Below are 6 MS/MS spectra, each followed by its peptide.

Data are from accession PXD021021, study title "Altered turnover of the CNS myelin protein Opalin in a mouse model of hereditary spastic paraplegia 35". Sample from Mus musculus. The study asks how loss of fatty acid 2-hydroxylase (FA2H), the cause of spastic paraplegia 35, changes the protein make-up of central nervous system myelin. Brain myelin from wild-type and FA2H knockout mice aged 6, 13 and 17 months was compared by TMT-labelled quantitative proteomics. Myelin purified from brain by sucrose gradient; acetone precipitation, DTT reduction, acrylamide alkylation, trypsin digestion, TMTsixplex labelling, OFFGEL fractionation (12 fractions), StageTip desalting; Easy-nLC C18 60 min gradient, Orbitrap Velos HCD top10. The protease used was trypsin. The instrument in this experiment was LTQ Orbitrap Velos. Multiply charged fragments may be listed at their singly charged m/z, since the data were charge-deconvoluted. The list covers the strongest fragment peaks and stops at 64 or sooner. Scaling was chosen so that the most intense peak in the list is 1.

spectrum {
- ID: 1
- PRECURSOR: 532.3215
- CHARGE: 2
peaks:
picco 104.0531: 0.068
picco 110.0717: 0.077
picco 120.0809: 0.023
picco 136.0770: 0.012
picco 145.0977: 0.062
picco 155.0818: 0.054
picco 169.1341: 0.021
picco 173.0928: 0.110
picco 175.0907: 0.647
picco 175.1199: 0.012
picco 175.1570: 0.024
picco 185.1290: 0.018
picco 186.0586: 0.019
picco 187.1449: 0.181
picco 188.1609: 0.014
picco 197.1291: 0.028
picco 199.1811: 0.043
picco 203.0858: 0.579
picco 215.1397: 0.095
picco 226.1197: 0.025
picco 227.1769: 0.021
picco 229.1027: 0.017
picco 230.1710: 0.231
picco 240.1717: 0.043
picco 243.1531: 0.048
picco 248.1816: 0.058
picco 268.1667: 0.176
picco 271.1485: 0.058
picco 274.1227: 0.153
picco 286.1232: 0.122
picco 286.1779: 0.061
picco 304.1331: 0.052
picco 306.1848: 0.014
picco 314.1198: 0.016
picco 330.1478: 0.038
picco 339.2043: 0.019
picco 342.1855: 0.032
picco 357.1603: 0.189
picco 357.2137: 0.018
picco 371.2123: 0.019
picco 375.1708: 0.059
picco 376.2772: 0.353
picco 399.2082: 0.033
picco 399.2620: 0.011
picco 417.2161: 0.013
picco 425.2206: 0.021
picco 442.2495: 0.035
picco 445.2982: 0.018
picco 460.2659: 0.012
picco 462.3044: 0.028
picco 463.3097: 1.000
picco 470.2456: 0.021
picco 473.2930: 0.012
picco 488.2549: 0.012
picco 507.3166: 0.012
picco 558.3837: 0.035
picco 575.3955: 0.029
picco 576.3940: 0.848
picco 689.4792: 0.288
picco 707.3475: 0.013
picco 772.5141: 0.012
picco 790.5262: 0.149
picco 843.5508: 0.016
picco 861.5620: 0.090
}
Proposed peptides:
1) AMATLLSK[TMT6plex] - 99%
Theoretical neutral mass: 1062.6310 Da
Share of listed intensity explained: 88%
Order not fixed by the main ion series: A1-M2
Peak labels:
376.2772 y1
463.3097 y2
576.3940 y3
689.4792 y4
790.5262 y5
861.5620 y6
203.0858 b2
274.1227 b3
375.1708 b4
488.2549 b5
445.2982 y2-H2O
558.3837 y3-H2O
772.5141 y5-H2O
843.5508 y6-H2O
357.1603 b4-H2O
470.2456 b5-H2O
175.0907 a2
145.0977 internal AT-CO
155.0818 internal AT-H2O
173.0928 internal AT
187.1449 internal TL-CO
197.1291 internal TL-H2O
199.1811 internal LL-CO
215.1397 internal TL
227.1769 internal LL
268.1667 internal ATL-H2O
286.1232 internal MAT-H2O
286.1779 internal ATL
304.1331 internal MAT
399.2620 internal ATLL
417.2161 internal MATL
104.0531 imm M
230.1710 cleaved tag

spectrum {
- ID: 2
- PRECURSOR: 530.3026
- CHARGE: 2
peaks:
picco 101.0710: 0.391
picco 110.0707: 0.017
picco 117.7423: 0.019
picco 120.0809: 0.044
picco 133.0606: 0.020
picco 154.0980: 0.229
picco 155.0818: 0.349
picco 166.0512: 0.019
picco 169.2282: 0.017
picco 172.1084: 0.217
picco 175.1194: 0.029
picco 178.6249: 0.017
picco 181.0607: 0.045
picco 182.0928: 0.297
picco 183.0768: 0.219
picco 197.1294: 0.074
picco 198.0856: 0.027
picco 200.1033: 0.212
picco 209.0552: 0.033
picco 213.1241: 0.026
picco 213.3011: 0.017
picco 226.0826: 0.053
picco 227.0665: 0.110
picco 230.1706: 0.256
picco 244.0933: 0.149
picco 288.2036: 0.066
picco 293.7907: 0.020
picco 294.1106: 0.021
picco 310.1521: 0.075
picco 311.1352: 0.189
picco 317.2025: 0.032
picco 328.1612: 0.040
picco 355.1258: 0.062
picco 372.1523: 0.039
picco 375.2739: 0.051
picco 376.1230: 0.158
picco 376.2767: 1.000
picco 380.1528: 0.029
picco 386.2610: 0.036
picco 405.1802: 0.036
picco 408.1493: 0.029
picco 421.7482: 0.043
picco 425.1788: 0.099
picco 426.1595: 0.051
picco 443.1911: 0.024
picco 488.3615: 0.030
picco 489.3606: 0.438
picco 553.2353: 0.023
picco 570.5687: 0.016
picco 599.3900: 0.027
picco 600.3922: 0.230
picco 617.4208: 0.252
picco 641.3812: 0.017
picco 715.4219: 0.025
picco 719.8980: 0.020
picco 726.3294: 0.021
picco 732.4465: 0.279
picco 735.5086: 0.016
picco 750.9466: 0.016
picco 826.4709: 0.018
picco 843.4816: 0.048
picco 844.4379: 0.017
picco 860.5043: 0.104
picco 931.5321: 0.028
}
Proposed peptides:
1) QAQDQIK[TMT6plex] - 99%
Theoretical neutral mass: 1058.5923 Da
Share of listed intensity explained: 71%
Order not fixed by the main ion series: Q1-A2
Peak labels:
376.2767 y1
489.3606 y2
617.4208 y3
732.4465 y4
860.5043 y5
200.1033 b2
328.1612 b3
443.1911 b4
600.3922 y3-NH3
715.4219 y4-NH3
843.4816 y5-NH3
421.7482 y5-H2O 2+
182.0928 b2-H2O
183.0768 b2-NH3
310.1521 b3-H2O
311.1352 b3-NH3
425.1788 b4-H2O
426.1595 b4-NH3
553.2353 b5-H2O
101.0710 a1
172.1084 a2
244.0933 internal QD
372.1523 internal QDQ
230.1706 cleaved tag

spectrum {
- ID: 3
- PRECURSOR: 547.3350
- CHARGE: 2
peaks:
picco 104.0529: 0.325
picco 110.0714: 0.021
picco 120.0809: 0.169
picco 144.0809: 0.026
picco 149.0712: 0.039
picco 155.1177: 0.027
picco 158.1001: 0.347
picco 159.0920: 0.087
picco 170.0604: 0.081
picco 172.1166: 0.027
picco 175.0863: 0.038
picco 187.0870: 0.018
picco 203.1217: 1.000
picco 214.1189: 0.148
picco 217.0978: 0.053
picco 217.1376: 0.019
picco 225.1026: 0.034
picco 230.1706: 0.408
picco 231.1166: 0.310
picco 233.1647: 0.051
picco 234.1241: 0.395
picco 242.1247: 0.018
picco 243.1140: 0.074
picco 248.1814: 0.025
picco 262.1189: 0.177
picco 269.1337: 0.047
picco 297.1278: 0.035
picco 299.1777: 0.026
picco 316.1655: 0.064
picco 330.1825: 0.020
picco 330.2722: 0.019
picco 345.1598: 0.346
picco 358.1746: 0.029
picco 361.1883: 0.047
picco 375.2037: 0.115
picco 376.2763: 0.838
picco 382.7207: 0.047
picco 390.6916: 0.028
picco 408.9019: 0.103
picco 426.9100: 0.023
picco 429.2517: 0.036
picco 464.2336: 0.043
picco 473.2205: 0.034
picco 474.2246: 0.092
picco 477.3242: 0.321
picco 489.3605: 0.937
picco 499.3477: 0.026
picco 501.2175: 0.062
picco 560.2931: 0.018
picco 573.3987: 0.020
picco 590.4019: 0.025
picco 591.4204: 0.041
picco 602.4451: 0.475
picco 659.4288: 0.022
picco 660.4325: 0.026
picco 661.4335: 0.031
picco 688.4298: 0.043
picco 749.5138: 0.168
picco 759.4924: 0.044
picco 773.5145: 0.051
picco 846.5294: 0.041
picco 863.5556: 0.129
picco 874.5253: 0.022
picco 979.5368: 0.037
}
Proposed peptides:
1) MVNFLLK[TMT6plex] - 98%
Theoretical neutral mass: 1092.6568 Da
Share of listed intensity explained: 71%
Order not fixed by the main ion series: M1-V2
Peak labels:
376.2763 y1
489.3605 y2
602.4451 y3
749.5138 y4
863.5556 y5
231.1166 b2
345.1598 b3
846.5294 y5-NH3
203.1217 a2
214.1189 internal VN
234.1241 internal NF-CO
262.1189 internal NF
361.1883 internal VNF
375.2037 internal NFL
104.0529 imm M
120.0809 imm F
230.1706 cleaved tag

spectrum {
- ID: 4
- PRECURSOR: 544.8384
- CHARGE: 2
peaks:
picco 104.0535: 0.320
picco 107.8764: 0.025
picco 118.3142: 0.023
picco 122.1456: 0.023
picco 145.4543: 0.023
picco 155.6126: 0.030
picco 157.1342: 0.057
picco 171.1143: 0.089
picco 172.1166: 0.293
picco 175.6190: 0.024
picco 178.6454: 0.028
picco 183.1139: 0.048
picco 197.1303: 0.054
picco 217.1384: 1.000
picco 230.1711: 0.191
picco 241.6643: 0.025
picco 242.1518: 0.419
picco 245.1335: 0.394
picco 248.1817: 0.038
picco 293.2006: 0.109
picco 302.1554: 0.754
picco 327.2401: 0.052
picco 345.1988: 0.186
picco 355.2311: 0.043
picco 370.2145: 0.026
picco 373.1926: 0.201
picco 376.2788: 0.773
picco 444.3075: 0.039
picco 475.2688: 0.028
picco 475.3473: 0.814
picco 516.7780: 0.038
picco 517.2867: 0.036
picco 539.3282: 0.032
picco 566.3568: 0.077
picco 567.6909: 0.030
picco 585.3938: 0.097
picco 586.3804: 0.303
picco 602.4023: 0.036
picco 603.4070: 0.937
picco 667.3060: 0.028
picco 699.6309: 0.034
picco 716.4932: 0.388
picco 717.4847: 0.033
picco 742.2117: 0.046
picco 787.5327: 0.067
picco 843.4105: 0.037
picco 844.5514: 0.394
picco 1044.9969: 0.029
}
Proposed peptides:
1) MLGAIQVK[TMT6plex] - 99%
Theoretical neutral mass: 1087.6626 Da
Share of listed intensity explained: 84%
Order not fixed by the main ion series: M1-L2
Peak labels:
376.2788 y1
475.3473 y2
603.4070 y3
716.4932 y4
787.5327 y5
844.5514 y6
245.1335 b2
302.1554 b3
373.1926 b4
585.3938 y3-H2O
586.3804 y3-NH3
217.1384 a2
345.1988 a4
171.1143 internal LG
242.1518 internal IQ
104.0535 imm M
230.1711 cleaved tag

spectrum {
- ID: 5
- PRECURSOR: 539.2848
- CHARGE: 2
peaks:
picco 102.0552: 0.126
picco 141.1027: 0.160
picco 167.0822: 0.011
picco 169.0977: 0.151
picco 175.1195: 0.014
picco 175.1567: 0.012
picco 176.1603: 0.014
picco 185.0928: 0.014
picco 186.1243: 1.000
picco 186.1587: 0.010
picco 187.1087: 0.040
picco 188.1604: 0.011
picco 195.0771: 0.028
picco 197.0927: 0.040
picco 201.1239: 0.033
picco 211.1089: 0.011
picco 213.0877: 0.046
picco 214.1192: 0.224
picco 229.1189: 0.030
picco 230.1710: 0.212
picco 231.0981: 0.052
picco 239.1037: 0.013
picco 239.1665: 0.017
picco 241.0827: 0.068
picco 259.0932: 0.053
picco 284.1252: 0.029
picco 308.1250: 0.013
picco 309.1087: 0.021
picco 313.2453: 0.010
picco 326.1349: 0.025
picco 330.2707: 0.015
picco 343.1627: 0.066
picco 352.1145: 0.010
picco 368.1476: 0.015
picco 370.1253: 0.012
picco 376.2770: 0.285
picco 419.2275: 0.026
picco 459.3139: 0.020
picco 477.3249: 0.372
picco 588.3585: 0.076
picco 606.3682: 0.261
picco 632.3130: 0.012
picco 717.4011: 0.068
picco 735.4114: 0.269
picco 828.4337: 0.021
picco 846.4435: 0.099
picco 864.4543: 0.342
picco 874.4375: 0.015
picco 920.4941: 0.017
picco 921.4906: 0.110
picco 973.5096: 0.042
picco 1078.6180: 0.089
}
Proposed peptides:
1) NVEEETK[TMT6plex] - 99%
Theoretical neutral mass: 1076.5553 Da
Share of listed intensity explained: 80%
Order not fixed by the main ion series: N1-V2
Peak labels:
376.2770 y1
477.3249 y2
606.3682 y3
735.4114 y4
864.4543 y5
214.1192 b2
343.1627 b3
459.3139 y2-H2O
588.3585 y3-H2O
717.4011 y4-H2O
846.4435 y5-H2O
197.0927 b2-NH3
326.1349 b3-NH3
186.1243 a2
201.1239 internal VE-CO
211.1089 internal VE-H2O
213.0877 internal ET-H2O
229.1189 internal VE
231.0981 internal ET
241.0827 internal EE-H2O
259.0932 internal EE
102.0552 imm E
230.1710 cleaved tag

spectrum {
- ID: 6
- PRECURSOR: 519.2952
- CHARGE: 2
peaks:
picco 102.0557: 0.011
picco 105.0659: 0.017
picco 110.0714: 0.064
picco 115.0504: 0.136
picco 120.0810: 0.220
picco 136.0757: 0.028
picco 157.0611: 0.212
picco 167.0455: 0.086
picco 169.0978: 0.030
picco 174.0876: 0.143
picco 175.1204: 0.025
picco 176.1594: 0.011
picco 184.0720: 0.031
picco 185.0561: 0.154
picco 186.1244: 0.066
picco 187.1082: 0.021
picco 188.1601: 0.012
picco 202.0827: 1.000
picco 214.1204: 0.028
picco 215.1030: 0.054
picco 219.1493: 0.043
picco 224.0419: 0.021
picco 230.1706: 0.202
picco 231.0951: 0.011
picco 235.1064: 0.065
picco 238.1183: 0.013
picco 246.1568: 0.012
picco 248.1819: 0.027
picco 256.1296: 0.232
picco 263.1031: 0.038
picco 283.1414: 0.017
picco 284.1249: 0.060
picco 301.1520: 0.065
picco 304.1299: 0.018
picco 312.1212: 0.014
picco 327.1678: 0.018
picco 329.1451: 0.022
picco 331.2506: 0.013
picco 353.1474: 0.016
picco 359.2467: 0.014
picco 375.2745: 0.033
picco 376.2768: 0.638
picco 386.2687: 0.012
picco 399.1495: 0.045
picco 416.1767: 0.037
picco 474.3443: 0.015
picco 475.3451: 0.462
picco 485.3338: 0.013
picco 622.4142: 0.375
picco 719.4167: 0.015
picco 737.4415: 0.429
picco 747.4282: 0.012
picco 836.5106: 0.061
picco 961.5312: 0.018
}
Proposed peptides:
1) SNVDFVK[TMT6plex] - 98%
Theoretical neutral mass: 1036.5756 Da
Share of listed intensity explained: 78%
Order not fixed by the main ion series: S1-N2
Peak labels:
376.2768 y1
475.3451 y2
622.4142 y3
737.4415 y4
836.5106 y5
202.0827 b2
301.1520 b3
416.1767 b4
359.2467 y1-NH3
184.0720 b2-H2O
185.0561 b2-NH3
283.1414 b3-H2O
284.1249 b3-NH3
399.1495 b4-NH3
174.0876 a2
186.1244 internal NV-CO
187.1082 internal VD-CO
214.1204 internal NV
215.1030 internal VD
235.1064 internal DF-CO
263.1031 internal DF
329.1451 internal NVD
120.0810 imm F
230.1706 cleaved tag